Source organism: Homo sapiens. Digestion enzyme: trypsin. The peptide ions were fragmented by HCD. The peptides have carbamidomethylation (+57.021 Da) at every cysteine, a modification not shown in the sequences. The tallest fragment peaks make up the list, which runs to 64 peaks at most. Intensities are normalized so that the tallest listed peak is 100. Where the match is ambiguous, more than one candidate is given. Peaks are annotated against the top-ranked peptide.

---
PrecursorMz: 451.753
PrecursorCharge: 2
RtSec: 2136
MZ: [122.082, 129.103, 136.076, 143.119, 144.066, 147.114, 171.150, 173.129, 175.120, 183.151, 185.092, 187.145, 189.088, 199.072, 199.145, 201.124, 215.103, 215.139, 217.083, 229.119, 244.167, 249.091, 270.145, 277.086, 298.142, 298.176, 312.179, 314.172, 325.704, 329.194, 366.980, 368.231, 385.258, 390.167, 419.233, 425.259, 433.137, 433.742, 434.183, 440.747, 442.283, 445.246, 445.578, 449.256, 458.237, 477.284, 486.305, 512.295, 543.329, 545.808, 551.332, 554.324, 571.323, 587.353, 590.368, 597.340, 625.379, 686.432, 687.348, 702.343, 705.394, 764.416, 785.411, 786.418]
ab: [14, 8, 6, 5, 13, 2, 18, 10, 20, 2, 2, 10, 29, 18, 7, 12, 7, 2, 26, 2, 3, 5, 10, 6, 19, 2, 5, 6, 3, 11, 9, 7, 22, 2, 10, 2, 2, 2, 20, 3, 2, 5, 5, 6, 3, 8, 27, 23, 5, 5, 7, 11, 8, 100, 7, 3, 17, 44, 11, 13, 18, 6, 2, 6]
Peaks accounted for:
- y1 +R, 175.120
- y3 +PL, 385.258
- y4 +T, 486.305
- y5 +T, 587.353
- b2 +DT, 217.083
- y3-NH3, 368.231
- b2-H2O, 199.072
- b3-H2O, 298.142
- a2, 189.088
- internal TV-CO, 173.129
- internal TV, 201.124
Candidate: DTVTTPLR, probability 0.99
Modifications: none
Formula: C38H67N11O14
Monoisotopic mass: 901.4869 Da
Species: Homo sapiens
Precursor neutral mass: 901.491 Da